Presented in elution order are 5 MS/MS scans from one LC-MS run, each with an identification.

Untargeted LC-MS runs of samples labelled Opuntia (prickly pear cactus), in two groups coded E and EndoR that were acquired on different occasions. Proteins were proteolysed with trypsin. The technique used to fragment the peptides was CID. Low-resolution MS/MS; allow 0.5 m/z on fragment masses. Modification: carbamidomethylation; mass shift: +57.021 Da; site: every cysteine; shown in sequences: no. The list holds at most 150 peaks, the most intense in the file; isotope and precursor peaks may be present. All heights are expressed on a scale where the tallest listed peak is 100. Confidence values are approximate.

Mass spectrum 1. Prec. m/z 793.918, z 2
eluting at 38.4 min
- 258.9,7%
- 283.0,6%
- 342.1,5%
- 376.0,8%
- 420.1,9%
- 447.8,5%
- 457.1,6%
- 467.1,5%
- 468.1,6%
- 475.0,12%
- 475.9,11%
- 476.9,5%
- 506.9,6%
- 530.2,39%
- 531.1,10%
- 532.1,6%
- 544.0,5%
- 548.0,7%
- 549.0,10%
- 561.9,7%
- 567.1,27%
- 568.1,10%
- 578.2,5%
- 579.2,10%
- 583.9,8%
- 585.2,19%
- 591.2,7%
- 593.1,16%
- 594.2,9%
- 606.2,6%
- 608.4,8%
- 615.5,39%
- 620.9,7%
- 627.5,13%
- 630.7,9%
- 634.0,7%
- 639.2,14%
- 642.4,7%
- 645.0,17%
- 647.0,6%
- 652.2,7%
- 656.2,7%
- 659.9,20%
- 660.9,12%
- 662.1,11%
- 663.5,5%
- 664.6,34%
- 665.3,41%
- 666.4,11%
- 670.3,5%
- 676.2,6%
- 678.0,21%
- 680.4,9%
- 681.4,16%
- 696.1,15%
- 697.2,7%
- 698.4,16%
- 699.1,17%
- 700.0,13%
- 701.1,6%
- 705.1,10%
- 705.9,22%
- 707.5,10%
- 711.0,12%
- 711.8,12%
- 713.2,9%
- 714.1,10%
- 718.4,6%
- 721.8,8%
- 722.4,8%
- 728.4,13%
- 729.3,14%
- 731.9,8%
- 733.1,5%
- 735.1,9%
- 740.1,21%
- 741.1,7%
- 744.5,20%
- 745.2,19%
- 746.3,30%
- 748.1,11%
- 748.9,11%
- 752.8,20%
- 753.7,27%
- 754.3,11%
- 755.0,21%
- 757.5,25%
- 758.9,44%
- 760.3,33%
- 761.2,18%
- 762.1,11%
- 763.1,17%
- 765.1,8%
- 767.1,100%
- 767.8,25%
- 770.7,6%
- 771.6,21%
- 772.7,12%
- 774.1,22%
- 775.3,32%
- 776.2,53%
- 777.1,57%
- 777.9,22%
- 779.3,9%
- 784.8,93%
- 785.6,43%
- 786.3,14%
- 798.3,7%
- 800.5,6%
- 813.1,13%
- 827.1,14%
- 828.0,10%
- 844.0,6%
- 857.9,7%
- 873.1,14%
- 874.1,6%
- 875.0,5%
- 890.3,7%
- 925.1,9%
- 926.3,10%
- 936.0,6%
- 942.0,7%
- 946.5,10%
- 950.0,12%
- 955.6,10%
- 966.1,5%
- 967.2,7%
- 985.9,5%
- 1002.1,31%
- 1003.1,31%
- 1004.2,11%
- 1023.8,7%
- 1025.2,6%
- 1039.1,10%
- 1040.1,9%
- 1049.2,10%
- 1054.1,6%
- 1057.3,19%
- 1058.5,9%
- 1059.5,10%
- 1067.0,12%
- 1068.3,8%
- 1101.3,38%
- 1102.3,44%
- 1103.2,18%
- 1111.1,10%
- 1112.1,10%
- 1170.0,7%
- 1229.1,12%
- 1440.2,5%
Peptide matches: {"EEVKVEVEDGNVLK": "confident"}
Modifications: none
Residues whose order the peaks leave open: G10-K14
Assignments:
| m/z | ion |
|---|---|
| 258.9 | b2 |
| 342.1 | y3-17 |
| 468.1 | b4-18 |
| 530.2 | y5 |
| 531.1 | y5 isotope |
| 567.1 | b5-18 |
| 585.2 | b5 |
| 615.5 | y11^2+ |
| 645.0 | y6 |
| 665.3 | y12^2+ |
| 696.1 | b6-18 |
| 714.1 | b6 |
| 729.3 | y13^2+ |
| 774.1 | y7 |
| 784.8 | prec-18^2+ |
| 785.6 | prec-17^2+ |
| 813.1 | b7 |
| 873.1 | y8 |
| 874.1 | y8 isotope |
| 925.1 | b8-17 |
| 1002.1 | y9 |
| 1057.3 | b9 |
| 1101.3 | y10 |

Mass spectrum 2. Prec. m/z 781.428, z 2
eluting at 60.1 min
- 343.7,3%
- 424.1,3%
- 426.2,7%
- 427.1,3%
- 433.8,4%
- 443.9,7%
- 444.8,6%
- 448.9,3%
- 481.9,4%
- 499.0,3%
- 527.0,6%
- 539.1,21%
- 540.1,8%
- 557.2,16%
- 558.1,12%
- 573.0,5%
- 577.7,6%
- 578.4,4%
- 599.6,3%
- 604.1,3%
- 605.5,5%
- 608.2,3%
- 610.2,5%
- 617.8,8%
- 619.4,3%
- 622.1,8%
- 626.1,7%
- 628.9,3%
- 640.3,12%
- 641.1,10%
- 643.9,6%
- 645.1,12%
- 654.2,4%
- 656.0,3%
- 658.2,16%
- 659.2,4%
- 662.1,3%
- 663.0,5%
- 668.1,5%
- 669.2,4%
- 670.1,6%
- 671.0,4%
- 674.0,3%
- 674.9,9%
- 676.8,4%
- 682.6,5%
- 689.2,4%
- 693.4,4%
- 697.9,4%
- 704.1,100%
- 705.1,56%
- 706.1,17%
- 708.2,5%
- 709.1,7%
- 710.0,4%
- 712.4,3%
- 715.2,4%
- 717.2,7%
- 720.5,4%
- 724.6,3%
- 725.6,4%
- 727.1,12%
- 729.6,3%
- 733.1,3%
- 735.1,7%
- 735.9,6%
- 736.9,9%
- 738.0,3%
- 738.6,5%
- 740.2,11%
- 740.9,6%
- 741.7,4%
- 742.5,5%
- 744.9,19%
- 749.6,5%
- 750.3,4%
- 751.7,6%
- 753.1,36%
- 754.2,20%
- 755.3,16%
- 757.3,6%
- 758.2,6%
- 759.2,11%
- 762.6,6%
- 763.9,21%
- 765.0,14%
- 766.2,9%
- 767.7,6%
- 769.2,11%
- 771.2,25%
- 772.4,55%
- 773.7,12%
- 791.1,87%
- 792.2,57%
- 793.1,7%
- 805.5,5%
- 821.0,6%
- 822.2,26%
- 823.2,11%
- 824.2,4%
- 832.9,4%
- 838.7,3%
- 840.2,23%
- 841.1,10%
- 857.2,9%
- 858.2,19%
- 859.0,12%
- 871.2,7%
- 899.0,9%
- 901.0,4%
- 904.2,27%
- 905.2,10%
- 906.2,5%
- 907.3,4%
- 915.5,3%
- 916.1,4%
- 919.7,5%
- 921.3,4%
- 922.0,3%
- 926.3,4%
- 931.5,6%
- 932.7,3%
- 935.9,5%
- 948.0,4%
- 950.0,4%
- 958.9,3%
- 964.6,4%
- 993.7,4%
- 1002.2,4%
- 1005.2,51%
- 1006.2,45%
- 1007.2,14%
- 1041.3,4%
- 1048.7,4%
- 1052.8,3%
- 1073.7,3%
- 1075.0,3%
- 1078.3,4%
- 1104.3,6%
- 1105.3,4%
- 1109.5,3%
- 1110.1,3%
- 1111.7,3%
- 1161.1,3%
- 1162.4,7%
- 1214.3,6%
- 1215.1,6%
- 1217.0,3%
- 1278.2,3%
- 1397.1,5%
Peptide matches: {"ITADGVTISPPYSLK": "fairly confident"}
Modifications: none
Residues whose order the peaks leave open: I1-G5, P10-K15
Assignments:
| m/z | ion |
|---|---|
| 539.1 | b6-18 |
| 540.1 | b6-18 isotope |
| 557.2 | b6 |
| 658.2 | b7 |
| 659.2 | b7 isotope |
| 704.1 | y6 |
| 705.1 | y6 isotope |
| 753.1 | b8-18 |
| 754.2 | b8-18 isotope |
| 771.2 | b8 |
| 772.4 | prec-18^2+ |
| 791.1 | y7 |
| 792.2 | y7 isotope |
| 840.2 | b9-18 |
| 841.1 | b9-18 isotope |
| 858.2 | b9 |
| 859.0 | b9 isotope |
| 904.2 | y8 |
| 905.2 | y8 isotope |
| 1005.2 | y9 |
| 1104.3 | y10 |
| 1105.3 | y10 isotope |

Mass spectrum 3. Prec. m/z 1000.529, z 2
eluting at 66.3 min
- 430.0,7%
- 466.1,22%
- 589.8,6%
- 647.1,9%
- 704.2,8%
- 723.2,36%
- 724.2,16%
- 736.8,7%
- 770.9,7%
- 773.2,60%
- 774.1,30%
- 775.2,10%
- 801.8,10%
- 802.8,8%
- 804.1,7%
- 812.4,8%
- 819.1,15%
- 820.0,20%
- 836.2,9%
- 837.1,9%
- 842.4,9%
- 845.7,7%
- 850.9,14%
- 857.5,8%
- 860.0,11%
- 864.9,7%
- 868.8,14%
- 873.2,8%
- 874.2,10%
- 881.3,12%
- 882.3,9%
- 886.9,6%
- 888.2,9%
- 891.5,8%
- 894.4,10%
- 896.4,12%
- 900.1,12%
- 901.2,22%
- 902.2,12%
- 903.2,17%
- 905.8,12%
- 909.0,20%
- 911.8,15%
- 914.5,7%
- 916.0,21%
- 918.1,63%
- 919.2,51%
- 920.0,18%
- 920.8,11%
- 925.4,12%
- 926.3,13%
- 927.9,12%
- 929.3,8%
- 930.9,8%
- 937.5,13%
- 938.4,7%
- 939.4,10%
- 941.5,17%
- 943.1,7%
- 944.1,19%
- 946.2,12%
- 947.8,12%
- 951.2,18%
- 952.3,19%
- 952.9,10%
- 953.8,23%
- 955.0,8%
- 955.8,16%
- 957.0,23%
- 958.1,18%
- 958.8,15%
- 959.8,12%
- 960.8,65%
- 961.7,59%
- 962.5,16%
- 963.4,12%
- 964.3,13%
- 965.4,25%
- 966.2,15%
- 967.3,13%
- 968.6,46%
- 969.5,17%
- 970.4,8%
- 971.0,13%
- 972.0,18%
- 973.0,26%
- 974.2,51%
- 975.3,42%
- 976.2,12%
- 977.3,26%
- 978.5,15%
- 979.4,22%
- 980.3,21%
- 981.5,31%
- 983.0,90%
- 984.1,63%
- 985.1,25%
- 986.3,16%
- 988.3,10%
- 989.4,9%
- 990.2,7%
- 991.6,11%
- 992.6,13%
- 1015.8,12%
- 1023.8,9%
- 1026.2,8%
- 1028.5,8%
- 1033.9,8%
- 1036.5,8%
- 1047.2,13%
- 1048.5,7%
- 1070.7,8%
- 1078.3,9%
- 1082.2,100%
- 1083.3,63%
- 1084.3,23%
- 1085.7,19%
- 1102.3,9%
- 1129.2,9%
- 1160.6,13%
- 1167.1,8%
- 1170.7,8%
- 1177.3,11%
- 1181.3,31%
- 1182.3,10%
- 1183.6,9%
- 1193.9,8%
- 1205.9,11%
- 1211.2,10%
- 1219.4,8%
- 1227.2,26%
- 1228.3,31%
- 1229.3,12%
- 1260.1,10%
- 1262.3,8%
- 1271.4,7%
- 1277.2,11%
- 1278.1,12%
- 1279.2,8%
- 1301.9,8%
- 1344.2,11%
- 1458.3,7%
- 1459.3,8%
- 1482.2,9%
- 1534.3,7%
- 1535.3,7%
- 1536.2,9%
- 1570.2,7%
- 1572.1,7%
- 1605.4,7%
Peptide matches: {"GHSLFNYVPLVPSEEIAK": "fairly confident"}
Modifications: none
Residues whose order the peaks leave open: G1-L4, N6-Y7, P9-V11, P12-K18
Assignments:
| m/z | ion |
|---|---|
| 773.2 | y7 |
| 774.1 | y7 isotope |
| 819.1 | b7 |
| 900.1 | b8-18 |
| 901.2 | b8-17 |
| 902.2 | b8-17 isotope |
| 918.1 | b8 |
| 1082.2 | y10 |
| 1083.3 | y10 isotope |
| 1181.3 | y11 |
| 1182.3 | y11 isotope |
| 1227.2 | b11 |
| 1458.3 | y13 |
| 1605.4 | y14 |

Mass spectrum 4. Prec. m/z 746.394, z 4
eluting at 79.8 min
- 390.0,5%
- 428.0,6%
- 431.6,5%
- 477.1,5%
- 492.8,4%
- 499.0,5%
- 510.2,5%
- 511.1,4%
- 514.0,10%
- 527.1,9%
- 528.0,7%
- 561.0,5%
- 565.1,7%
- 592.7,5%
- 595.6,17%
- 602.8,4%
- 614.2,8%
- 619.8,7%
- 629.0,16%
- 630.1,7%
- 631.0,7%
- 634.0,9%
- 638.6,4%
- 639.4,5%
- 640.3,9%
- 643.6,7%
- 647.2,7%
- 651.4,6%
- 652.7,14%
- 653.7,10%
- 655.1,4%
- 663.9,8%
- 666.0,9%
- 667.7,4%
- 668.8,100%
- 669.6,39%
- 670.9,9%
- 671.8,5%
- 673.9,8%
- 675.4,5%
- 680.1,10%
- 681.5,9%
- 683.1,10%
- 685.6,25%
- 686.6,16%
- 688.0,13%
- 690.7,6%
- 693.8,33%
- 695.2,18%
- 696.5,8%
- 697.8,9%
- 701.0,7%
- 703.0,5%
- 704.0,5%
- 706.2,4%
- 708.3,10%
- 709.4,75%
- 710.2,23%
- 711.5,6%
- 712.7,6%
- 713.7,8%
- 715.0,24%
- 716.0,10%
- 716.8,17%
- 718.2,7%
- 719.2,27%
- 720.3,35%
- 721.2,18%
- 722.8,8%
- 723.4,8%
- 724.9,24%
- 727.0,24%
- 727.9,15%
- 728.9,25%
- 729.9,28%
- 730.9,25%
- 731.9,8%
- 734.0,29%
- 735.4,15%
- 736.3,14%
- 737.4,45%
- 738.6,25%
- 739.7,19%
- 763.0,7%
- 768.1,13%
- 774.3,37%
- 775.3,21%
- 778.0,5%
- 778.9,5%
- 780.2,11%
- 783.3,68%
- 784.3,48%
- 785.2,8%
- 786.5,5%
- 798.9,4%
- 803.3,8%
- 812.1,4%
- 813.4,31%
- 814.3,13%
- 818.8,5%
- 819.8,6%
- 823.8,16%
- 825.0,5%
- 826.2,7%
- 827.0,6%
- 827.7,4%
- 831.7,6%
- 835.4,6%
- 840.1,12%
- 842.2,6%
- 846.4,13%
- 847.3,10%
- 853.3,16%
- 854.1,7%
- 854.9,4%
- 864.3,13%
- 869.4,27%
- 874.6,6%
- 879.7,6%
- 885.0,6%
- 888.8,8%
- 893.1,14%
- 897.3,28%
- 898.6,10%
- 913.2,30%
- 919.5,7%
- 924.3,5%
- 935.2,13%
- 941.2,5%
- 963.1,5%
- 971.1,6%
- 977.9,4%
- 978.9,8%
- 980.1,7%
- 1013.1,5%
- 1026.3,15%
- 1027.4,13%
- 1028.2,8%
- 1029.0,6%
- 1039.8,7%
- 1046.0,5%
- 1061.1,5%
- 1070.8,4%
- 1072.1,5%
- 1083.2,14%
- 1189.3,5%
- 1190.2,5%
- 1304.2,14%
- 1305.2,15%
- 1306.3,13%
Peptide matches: {"LNSLVSDLALYDIAGTPGVAADVSHINTR": "confident"}
Modifications: none
Residues whose order the peaks leave open: L1-L4, D7-L8, D12-I13, A14-G15, P17-V19, A20-D22, S24-I26, N27-R29
Assignments:
| m/z | ion |
|---|---|
| 390.0 | y3 |
| 428.0 | b4 |
| 527.1 | b5 |
| 614.2 | b6 |
| 668.8 | y13^2+ |
| 719.2 | y14^2+ |
| 727.0 | y6 |
| 774.3 | y16-18^2+ |
| 783.3 | y16^2+ |
| 823.8 | b16^2+ |
| 826.2 | y7 |
| 842.2 | b8 |
| 897.3 | y18^2+ |
| 913.2 | b9 |
| 978.9 | y19^2+ |
| 1026.3 | b10 |
| 1083.2 | y10 |
| 1189.3 | b11 |

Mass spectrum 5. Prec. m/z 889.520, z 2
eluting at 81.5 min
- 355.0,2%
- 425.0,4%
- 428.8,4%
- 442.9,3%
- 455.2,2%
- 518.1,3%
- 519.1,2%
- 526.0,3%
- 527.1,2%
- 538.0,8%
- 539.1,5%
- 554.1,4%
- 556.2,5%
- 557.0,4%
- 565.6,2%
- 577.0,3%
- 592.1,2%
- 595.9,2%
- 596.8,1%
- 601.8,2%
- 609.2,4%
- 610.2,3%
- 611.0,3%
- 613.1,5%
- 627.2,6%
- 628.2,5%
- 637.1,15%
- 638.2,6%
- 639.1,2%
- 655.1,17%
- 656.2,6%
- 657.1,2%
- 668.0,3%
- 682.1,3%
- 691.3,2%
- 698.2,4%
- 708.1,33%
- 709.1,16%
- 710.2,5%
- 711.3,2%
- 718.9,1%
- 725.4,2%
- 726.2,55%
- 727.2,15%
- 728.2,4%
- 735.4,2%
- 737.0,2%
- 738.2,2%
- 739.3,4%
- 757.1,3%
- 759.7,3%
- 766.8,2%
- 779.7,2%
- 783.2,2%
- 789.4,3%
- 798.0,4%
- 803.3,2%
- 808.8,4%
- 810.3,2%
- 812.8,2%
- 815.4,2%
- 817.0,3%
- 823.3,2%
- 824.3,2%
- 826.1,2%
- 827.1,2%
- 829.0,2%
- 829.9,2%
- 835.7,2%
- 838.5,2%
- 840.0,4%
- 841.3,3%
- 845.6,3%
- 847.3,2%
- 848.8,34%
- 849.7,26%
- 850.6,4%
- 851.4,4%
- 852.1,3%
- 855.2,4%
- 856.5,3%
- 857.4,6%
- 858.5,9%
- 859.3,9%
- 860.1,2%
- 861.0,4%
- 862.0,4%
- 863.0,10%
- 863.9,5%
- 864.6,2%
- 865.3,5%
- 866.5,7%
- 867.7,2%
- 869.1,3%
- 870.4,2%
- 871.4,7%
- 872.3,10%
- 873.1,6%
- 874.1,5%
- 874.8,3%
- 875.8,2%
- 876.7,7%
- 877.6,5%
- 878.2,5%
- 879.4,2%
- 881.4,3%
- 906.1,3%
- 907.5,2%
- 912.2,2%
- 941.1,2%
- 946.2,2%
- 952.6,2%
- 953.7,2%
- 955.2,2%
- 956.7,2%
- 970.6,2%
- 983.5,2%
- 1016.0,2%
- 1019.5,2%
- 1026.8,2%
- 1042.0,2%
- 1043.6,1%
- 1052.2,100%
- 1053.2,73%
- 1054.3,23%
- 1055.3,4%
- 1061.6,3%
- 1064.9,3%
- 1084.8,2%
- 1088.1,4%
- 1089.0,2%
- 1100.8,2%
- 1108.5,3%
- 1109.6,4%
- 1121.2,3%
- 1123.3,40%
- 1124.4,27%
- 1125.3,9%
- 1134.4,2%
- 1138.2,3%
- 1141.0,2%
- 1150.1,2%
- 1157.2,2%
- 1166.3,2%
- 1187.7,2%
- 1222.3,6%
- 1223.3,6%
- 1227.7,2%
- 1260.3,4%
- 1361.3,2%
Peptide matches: {"TVLELVAPPQLVEELK": "fairly confident"}
Modifications: none
Residues whose order the peaks leave open: T1-E4, Q10-V12, E13-K16
Assignments:
| m/z | ion |
|---|---|
| 425.0 | b4-18 |
| 442.9 | b4 |
| 518.1 | y4 |
| 538.0 | b5-18 |
| 556.2 | b5 |
| 627.2 | a6 |
| 637.1 | b6-18 |
| 638.2 | b6-18 isotope |
| 655.1 | b6 |
| 656.2 | b6 isotope |
| 698.2 | a7 |
| 708.1 | b7-18 |
| 709.1 | b7-18 isotope |
| 726.2 | b7 |
| 727.2 | b7 isotope |
| 823.3 | b8 |
| 858.5 | y7 |
| 1052.2 | y9 |
| 1053.2 | y9 isotope |
| 1123.3 | y10 |
| 1124.4 | y10 isotope |